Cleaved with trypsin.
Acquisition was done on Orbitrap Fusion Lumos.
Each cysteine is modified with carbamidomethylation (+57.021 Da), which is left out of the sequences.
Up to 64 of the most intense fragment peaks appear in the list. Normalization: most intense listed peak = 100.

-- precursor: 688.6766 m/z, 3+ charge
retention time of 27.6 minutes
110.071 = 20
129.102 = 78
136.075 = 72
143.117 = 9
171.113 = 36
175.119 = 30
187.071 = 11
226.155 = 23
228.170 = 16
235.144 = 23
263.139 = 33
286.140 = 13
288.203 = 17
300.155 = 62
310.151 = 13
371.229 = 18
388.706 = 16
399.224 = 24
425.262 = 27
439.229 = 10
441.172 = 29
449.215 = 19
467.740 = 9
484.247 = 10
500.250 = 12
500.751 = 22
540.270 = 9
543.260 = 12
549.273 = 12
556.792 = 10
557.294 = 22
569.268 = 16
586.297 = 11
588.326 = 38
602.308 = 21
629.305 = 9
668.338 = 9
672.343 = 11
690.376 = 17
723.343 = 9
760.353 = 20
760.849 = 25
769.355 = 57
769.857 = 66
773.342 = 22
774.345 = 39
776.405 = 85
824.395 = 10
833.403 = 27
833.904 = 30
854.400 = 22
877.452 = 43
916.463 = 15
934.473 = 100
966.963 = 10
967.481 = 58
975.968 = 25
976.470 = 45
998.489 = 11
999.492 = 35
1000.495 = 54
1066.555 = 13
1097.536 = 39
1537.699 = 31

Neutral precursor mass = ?
Neutral mass: 2063.008 Da; formula: (m/z − 1.00728) × 3.

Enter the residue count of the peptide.
Its length is 19 residues.

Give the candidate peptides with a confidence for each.
1. LGEVKPGNGDYGTSTYHIR [99%]

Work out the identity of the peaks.
110.07: Imm-H, 136.08: Imm-Y, 143.12: a2, 171.11: b2, 175.12: y1, 187.07: int. GE, 226.16: int. KP, 228.17: int. VK, 286.14: int. GEV, 288.20: y2, 300.16: b3, 371.23: a4, 388.71: y6²⁺, 399.22: b4, 425.26: y3, 439.23: y7²⁺, 441.17: int. PGNGD, 467.74: y8²⁺, 484.25: b10²⁺, 540.27: y9-H2O²⁺, 549.27: y9²⁺, 588.33: y4, 672.34: y5-NH3, 760.35: y14-H2O²⁺, 760.85: y14-H2O²⁺ iso1, 769.36: y14²⁺, 769.86: y14²⁺ iso1, 776.41: y6, 824.40: y15-H2O²⁺, 833.40: y15²⁺, 833.90: y15²⁺ iso1, 877.45: y7, 916.46: y8-H2O, 934.47: y8, 966.96: y18-H2O²⁺, 967.48: b10, 975.97: y18²⁺, 976.47: y18²⁺ iso1, 1097.54: y9, 1537.70: y14

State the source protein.
Cell surface protein (CUB97_10955, A0A2M8M4K3), residues 963 to 981 (other genes whose proteins hold it: 3).

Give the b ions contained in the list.
b2, b3, b4 and b10.